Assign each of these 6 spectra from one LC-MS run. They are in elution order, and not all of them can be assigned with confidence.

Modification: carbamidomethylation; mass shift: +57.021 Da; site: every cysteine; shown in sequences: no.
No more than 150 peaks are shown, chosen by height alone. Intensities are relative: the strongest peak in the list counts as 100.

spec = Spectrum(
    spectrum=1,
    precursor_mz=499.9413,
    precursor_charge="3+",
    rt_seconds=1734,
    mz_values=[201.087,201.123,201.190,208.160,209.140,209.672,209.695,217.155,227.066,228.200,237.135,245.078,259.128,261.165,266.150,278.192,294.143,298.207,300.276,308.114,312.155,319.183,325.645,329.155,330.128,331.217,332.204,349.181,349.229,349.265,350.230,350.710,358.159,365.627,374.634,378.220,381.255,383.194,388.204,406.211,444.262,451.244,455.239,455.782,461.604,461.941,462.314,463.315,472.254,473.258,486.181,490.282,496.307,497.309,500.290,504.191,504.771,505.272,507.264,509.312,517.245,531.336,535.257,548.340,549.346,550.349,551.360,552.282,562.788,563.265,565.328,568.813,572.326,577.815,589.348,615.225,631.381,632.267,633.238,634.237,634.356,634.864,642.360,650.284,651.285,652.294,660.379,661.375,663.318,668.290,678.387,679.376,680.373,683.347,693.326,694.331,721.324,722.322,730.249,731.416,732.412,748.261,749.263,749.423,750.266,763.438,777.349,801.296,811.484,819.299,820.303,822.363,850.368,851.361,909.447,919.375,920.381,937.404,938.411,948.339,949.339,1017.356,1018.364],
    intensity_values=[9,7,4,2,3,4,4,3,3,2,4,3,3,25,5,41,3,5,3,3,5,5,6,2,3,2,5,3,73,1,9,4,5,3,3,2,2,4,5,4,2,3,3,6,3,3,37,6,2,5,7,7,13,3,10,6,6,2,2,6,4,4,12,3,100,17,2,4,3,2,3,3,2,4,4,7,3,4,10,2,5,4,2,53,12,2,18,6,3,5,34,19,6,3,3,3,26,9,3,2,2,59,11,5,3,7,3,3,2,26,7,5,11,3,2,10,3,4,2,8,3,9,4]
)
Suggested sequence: K[Label:2H(4)]LEDVK[Label:2H(4)]NS[Phospho]PTFK[Label:2H(4)] (90%)
From protein: Tumor protein D52 (TPD52, P55327)
Residues: 164-175
Assignments: 228.200 b_2-H2O | 237.135 b_4-NH3^2+ | 298.207 y_2 | 455.239 y_7^2+ | 455.782 y_8-H3PO4^2+ | 473.258 b_4-NH3 | 490.282 b_4 | 496.307 y_4 | 497.309 y_4 isotope | 504.771 y_8^2+ | 505.272 y_8^2+ isotope | 565.328 y_5-H3PO4 | 572.326 b_5-NH3 | 577.815 y_10-H3PO4^2+ | 589.348 b_5 | 634.356 y_11-H3PO4^2+ | 679.376 y_6-H3PO4 | 683.347 y_11^2+ | 777.349 y_6 | 811.484 y_7-H3PO4

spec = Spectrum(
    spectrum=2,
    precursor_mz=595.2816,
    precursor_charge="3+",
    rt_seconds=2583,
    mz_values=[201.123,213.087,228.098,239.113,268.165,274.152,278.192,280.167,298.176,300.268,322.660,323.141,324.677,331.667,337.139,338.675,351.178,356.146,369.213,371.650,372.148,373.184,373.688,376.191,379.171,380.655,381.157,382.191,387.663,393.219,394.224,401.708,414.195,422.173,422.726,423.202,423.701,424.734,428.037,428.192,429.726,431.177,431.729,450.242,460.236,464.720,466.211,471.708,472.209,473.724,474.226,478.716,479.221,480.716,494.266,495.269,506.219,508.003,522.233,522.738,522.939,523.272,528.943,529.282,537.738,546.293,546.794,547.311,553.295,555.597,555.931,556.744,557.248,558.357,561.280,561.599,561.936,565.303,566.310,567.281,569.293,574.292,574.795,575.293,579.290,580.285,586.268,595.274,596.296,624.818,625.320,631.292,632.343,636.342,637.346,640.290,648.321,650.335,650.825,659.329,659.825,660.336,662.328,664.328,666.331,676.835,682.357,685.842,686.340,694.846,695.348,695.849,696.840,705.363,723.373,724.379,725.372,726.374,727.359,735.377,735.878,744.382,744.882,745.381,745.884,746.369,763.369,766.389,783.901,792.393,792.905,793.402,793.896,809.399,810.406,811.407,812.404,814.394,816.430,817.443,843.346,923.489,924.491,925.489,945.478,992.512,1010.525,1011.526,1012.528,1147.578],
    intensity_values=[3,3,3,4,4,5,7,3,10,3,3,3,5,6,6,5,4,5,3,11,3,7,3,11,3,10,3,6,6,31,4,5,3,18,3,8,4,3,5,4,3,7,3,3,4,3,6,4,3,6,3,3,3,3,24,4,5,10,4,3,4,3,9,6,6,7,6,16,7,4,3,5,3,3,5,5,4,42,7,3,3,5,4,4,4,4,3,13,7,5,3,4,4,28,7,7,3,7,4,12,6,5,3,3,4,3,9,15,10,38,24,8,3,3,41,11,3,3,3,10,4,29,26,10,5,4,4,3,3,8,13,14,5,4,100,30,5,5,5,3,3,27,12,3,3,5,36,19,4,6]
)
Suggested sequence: TPVAS[Phospho]THSISSAATPDR[Label:13C(6)] (98%)
From protein: MAP/microtubule affinity-regulating kinase 3 (MARK3, P27448)
Residues: 536-552
Assignments: 201.123 internal SI | 213.087 internal PD | 239.113 internal TH | 268.165 internal PVA | 274.152 y_5-H2O^2+ | 280.167 b_3-H2O | 298.176 b_3 | 338.675 b_7-H3PO4^2+ | 369.213 b_4 | 376.191 y_3-NH3 | 382.191 b_8-H3PO4^2+ | 387.663 b_7^2+ | 393.219 y_3 | 394.224 y_3 isotope | 422.173 b_8-H2O^2+ | 431.177 b_8^2+ | 478.716 b_9-H2O^2+ | 479.221 b_9-H2O^2+ isotope | 494.266 y_4 | 495.269 y_4 isotope | 522.233 b_10-H2O^2+ | 522.738 b_10-H2O^2+ isotope | 561.280 b_12-H3PO4^2+ | 561.599 y_16^3+ | 561.936 y_16^3+ isotope | 565.303 y_5 | 566.310 y_5 isotope | 574.292 y_11^2+ | 574.795 y_11^2+ isotope | 575.293 y_11^2+ 2nd isotope | 624.818 y_12^2+ | 625.320 y_12^2+ isotope | 636.342 y_6 | 637.346 y_6 isotope | 659.329 y_13-H3PO4^2+ | 659.825 y_13-H3PO4^2+ isotope | 694.846 y_14-H3PO4^2+ | 695.348 y_14-H3PO4^2+ isotope | 695.849 y_14-H3PO4^2+ 2nd isotope | 705.363 y_7-H2O | 723.373 y_7 | 724.379 y_7 isotope | 744.382 y_15-H3PO4^2+ | 744.882 y_15-H3PO4^2+ isotope | 745.381 y_15-H3PO4^2+ 2nd isotope | 745.884 y_15-H3PO4^2+ 3rd isotope | 763.369 b_8-H3PO4 | 792.393 y_8-H2O | 792.905 y_16-H3PO4^2+ | 793.402 y_16-H3PO4^2+ isotope | 793.896 y_16-H3PO4^2+ 2nd isotope | 810.406 y_8 | 811.407 y_8 isotope | 812.404 y_8 2nd isotope | 843.346 b_8-H2O | 923.489 y_9 | 924.491 y_9 isotope | 925.489 y_9 2nd isotope | 992.512 y_10-H2O | 1010.525 y_10 | 1011.526 y_10 isotope | 1012.528 y_10 2nd isotope | 1147.578 y_11

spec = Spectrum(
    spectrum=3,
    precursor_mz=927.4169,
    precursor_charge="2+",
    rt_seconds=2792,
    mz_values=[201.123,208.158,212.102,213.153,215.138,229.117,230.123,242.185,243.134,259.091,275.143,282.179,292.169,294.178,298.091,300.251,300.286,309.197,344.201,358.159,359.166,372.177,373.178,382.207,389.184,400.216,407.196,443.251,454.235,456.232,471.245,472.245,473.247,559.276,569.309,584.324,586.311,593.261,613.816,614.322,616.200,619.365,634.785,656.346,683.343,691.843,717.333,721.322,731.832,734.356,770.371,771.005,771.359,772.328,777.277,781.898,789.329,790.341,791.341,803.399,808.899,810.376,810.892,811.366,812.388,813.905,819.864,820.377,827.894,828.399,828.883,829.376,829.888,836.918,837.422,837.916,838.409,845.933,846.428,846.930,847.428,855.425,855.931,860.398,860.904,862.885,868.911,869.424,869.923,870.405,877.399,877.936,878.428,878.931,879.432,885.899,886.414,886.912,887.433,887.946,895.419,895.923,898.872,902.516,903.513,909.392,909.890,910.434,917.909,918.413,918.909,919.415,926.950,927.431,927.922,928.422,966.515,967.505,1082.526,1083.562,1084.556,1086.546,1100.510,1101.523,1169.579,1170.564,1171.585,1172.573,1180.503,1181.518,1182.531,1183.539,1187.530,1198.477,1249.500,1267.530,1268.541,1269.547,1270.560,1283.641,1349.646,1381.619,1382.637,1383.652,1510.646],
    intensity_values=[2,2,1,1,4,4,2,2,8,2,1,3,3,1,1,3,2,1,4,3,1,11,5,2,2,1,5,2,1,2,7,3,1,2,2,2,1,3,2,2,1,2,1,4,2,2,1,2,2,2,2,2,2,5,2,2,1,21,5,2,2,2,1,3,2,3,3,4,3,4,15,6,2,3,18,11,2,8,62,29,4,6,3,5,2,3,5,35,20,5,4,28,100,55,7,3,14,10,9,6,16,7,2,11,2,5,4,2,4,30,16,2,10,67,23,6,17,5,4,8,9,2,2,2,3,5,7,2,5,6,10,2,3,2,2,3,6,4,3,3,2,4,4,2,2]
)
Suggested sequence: ER[Label:13C(6)]DGEQS[Phospho]PNVSLM[Oxidation]QR[Label:13C(6)] (95%)
From protein: DDB1- and CUL4-associated factor 6 (DCAF6, Q58WW2)
Residues: 330-344
Assignments: 275.143 b_2-NH3 | 292.169 b_2 | 309.197 y_2 | 389.184 b_3-H2O | 407.196 b_3 | 456.232 y_3 | 569.309 y_4 | 593.261 b_5 | 656.346 y_5 | 721.322 b_6 | 790.341 b_7-H3PO4 | 791.341 b_7-H3PO4 isotope | 813.905 y_14-H3PO4^2+ | 862.885 y_14^2+ | 878.428 precursor-H3PO4^2+ | 878.931 precursor-H3PO4^2+ isotope | 879.432 precursor-H3PO4^2+ 2nd isotope | 895.419 precursor-CH4SO^2+ | 895.923 precursor-CH4SO^2+ isotope | 902.516 y_8-CH4SO | 903.513 y_8-CH4SO isotope | 918.413 precursor-H2O^2+ | 918.909 precursor-H2O^2+ isotope | 919.415 precursor-H2O^2+ 2nd isotope | 966.515 y_8 | 1100.510 b_10-H3PO4 | 1187.530 b_11-H3PO4 | 1198.477 b_10 | 1349.646 y_12-H3PO4

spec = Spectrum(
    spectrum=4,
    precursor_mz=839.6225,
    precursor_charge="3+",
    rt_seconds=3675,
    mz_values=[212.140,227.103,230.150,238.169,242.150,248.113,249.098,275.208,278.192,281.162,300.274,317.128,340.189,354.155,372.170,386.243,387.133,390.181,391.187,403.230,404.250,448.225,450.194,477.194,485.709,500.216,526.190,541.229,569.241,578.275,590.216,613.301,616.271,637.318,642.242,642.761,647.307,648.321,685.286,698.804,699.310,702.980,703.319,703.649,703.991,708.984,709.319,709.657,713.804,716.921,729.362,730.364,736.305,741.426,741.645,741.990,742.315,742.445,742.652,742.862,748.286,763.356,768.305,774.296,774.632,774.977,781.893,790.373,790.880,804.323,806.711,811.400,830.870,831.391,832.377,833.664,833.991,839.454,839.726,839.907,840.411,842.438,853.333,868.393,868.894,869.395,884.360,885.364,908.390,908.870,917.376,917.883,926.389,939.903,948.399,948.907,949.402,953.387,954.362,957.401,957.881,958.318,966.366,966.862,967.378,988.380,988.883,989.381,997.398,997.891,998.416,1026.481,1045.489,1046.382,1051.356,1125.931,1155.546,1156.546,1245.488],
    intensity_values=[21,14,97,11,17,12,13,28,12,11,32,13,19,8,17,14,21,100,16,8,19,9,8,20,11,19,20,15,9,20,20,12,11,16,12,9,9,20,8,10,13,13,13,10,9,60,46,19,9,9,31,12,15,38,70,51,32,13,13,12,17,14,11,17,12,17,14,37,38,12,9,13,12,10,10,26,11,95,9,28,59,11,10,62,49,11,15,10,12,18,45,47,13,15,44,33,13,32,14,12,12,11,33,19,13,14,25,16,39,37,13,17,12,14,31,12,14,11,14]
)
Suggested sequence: TKCPEILS[Phospho]DES[Phospho]S[Phospho]S[Phospho]DEDEKK (95%)
From protein: Protein DEK (DEK, P35659)
Residues: 220-238
Assignments: 212.140 b_2-H2O | 230.150 b_2 | 275.208 y_2 | 340.189 internal PEI | 372.170 b_3-H2O | 386.243 y_3-H2O | 387.133 internal CPE | 390.181 b_3 | 391.187 b_3 isotope | 404.250 y_3 | 500.216 internal CPEI | 578.275 b_10-H3PO4^2+ | 616.271 b_5 | 648.321 y_5 | 729.362 b_6 | 730.364 b_6 isotope | 832.377 y_7-H3PO4 | 842.438 b_7 | 1155.546 b_10-H3PO4 | 1156.546 b_10-H3PO4 isotope

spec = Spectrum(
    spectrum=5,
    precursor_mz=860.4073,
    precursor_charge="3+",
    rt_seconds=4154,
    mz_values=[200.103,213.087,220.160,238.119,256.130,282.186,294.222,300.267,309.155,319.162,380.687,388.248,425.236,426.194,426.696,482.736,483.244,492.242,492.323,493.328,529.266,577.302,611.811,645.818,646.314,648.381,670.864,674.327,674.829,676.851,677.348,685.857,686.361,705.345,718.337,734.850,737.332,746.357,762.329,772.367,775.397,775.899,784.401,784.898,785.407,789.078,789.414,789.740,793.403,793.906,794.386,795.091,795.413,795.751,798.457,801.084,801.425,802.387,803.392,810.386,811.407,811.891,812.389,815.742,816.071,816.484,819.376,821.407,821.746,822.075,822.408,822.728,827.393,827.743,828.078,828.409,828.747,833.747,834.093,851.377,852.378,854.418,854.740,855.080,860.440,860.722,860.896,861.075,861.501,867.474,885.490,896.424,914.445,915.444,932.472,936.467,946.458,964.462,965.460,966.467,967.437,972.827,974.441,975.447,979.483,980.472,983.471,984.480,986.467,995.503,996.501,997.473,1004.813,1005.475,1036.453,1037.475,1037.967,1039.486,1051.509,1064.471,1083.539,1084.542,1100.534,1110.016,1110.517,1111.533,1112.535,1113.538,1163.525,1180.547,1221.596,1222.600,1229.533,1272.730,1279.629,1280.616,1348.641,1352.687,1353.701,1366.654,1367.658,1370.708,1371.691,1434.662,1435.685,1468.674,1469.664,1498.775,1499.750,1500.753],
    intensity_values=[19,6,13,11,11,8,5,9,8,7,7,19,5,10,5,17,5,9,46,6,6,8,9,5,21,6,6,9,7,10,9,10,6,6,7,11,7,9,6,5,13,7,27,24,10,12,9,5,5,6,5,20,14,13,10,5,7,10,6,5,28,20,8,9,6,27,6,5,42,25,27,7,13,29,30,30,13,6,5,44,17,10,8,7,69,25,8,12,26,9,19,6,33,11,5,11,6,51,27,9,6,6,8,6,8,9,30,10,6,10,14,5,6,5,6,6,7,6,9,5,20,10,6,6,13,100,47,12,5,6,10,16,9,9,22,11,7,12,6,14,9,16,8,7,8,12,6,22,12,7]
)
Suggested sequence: R[Label:13C(6)]ESPTCNLFPASK[Label:2H(4)]S[Phospho]PASS[Phospho]PLTR[Label:13C(6)] (75%); alternatively R[Label:13C(6)]ESPTCNLFPASK[Label:2H(4)]S[Phospho]PAS[Phospho]SPLTR[Label:13C(6)] (20%)
These differ only in where the modification sits.
From protein: Proline/serine-rich coiled-coil protein 1 (PSRC1, Q6PGN9)
Residues: 173-194
Assignments for the first candidate: 220.160 internal SK[Label:2H(4)] | 238.119 internal PAS-H2O | 256.130 internal PAS | 282.186 y_2 | 388.248 internal PASK[Label:2H(4)] | 426.194 b_7^2+ | 426.696 b_7^2+ isotope | 482.736 b_8^2+ | 492.242 y_9-H3PO4^2+ | 492.323 y_4 | 493.328 y_4 isotope | 577.302 b_5 | 648.381 y_6-H3PO4 | 685.857 y_13-H3PO4^2+ | 686.361 y_13-H3PO4^2+ isotope | 734.850 y_13^2+ | 737.332 b_6 | 746.357 y_6 | 784.401 b_14-H3PO4^2+ | 784.898 b_14-H3PO4^2+ isotope | 827.743 precursor-H3PO4^3+ | 828.078 precursor-H3PO4^3+ isotope | 828.409 precursor-H3PO4^3+ 2nd isotope | 828.747 precursor-H3PO4^3+ 3rd isotope | 851.377 b_7 | 852.378 b_7 isotope | 854.418 precursor-H2O^3+ | 854.740 precursor-NH3^3+ | 855.080 precursor-NH3^3+ isotope | 896.424 y_8-H2O | 914.445 y_8 | 915.444 y_8 isotope | 936.467 a_8 | 946.458 b_8-H2O | 964.462 b_8 | 965.460 b_8 isotope | 966.467 b_8 2nd isotope | 983.471 y_9-H3PO4 | 984.480 y_9-H3PO4 isotope | 1083.539 a_9 | 1084.542 a_9 isotope | 1100.534 b_20-H3PO4^2+ | 1111.533 b_9 | 1112.535 b_9 isotope | 1113.538 b_9 2nd isotope | 1279.629 b_11 | 1348.641 b_12-H2O | 1366.654 b_12 | 1367.658 b_12 isotope | 1370.708 y_13-H3PO4 | 1468.674 y_13 | 1498.775 b_13

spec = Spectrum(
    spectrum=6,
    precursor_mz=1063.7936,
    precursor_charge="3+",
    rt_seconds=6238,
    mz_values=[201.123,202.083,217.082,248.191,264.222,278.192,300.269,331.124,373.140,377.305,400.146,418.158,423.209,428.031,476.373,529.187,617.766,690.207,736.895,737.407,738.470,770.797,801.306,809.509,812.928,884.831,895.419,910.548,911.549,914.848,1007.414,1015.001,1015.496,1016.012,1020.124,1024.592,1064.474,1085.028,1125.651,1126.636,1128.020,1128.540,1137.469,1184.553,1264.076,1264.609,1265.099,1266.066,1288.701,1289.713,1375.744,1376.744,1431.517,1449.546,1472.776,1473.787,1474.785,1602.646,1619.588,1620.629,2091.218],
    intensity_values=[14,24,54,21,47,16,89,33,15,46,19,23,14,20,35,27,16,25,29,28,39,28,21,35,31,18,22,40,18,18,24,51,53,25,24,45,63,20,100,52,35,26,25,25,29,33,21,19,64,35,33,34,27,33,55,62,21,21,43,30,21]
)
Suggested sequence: TDNSECISSHCGTTS[Phospho]PSYTNTAFDVLLK[Label:2H(4)] (55%); alternatively TDNSECIS[Phospho]SHCGTTSPSYTNTAFDVLLK[Label:2H(4)] (15%); alternatively TDNSECISS[Phospho]HCGTTSPSYTNTAFDVLLK[Label:2H(4)] (15%); alternatively TDNSECISSHCGTT[Phospho]SPSYTNTAFDVLLK[Label:2H(4)] (5%)
These differ only in where the modification sits.
From protein: Zinc finger protein 40 (HIVEP1, P15822)
Residues: 174-201
Assignments for the first candidate: 201.123 internal IS | 202.083 internal NS | 217.082 b_2 | 264.222 y_2 | 331.124 b_3 | 377.305 y_3 | 400.146 b_4-H2O | 418.158 b_4 | 476.373 y_4 | 529.187 b_5-H2O | 690.207 b_6-NH3 | 736.895 y_13^2+ | 738.470 y_6 | 809.509 y_7 | 910.548 y_8 | 911.549 y_8 isotope | 1024.592 y_9 | 1125.651 y_10 | 1288.701 y_11 | 1289.713 y_11 isotope | 1375.744 y_12 | 1376.744 y_12 isotope | 1431.517 b_13-H2O | 1449.546 b_13 | 1472.776 y_13 | 1473.787 y_13 isotope | 1474.785 y_13 2nd isotope | 1619.588 b_15-H3PO4

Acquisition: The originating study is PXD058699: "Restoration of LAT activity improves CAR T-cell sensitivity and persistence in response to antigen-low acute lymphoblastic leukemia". Taxonomy: Homo sapiens. Conditions of this sample: strain: Jurkat (CD22BBz CAR clone) co-incubated with NALM6; material: cells; time: 15 min co-incubation; extract: phosphopeptides (TiO2 and Fe-NTA enrichment); fraction: high pH fraction 5. Cleaved with trypsin. Instrument: Q Exactive HF-X; fragmentation: HCD.